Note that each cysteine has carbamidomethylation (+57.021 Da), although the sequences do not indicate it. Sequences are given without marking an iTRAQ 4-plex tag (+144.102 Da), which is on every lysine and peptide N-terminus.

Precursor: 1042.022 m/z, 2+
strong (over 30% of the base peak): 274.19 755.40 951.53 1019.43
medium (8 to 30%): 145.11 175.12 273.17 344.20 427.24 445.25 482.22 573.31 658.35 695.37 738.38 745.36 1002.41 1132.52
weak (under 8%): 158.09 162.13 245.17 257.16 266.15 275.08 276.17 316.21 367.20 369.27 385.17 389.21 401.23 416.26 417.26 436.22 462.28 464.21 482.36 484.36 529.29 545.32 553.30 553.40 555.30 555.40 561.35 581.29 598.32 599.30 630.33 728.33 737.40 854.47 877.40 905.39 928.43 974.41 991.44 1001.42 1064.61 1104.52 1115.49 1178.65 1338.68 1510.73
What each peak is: 175.12 y1, 274.19 y2, 389.21 y3, 658.35 y6, 755.40 y7, 854.47 y8, 951.53 y9, 1064.61 y10, 1178.65 y11, 1338.68 y12, 1510.73 y14, 273.17 b1, 344.20 b2, 445.25 b3, 573.31 b4, 630.33 b5, 745.36 b6, 905.39 b7, 1019.43 b8, 1132.52 b9, 158.09 y1-17, 257.16 y2-17, 737.40 y7-18, 738.38 y7-17, 427.24 b3-18, 555.30 b4-18, 728.33 b6-17, 1001.42 b8-18, 1002.41 b8-17, 1115.49 b9-17, 245.17 a1, 316.21 a2, 417.26 a3, 545.32 a4, 877.40 a7, 991.44 a8, 1104.52 a9, 266.15 internal-PPA, 275.08 internal-CN, 367.20 internal-PPAT, 385.17 internal-PATD, 482.22 internal-PPATD, 581.29 internal-PPATDV, 145.11 tag ion
Candidate peptides:
1) QATQGDCNIPVPPATDVR 99%
Molecular formula: C84[13C]3H143N26[15N]O30S
Cleavages seen: 15 of 17
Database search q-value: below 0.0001
Source protein: Diazepam-binding inhibitor-like 5 (Dbil5, O09035)
Residues: 34-51
Species: Mus musculus
Residues whose order the peaks leave open: P13-T15

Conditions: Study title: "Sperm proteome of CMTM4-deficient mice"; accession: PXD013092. Organism of origin: Mus musculus. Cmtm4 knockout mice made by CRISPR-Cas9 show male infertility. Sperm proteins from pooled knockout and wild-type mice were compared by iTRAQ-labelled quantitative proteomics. Recorded for this sample: material: sperm; itraq mix: Cmtm4 knockout and wild type. Cleavage enzyme: trypsin. Source instrument: Q Exactive.